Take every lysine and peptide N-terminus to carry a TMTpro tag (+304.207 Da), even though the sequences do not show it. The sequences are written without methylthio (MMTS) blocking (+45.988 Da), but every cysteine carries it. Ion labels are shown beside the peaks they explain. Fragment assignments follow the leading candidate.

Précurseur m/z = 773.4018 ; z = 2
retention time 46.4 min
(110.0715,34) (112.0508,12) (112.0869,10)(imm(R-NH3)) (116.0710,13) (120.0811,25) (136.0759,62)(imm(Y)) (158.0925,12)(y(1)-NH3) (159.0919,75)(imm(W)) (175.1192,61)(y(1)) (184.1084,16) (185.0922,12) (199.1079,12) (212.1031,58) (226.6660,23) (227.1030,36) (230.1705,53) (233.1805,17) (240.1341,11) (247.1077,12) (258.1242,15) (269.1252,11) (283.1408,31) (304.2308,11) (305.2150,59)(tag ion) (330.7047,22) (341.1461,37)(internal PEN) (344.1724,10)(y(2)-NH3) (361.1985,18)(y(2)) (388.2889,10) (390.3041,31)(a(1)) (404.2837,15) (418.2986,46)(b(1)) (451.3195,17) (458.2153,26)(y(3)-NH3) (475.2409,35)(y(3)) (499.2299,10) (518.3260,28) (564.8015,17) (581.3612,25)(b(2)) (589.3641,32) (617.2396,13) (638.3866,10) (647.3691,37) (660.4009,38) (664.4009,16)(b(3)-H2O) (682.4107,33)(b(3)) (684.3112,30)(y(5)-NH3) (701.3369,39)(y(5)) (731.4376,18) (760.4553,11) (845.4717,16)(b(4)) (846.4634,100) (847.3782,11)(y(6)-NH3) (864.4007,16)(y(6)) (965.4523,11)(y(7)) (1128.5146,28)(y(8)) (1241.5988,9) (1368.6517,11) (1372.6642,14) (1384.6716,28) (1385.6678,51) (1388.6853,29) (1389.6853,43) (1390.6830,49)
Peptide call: LYTYPENWR
Estimated confidence: 0.99
Elemental formula: C67[13C]7H105N15[15N]2O19 | Theoretical neutral mass: 1544.7948 Da | Bonds covered: 7 of 8 | Precursor neutral mass: 1544.789 Da | Cleavage: one end was not made by the enzyme

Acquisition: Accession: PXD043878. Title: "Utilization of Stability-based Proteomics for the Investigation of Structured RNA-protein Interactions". Organism(s): Homo sapiens. The peptides result from digestion with trypsin. The mass spectrometer used was Orbitrap Exploris 480, with HCD as the fragmentation method.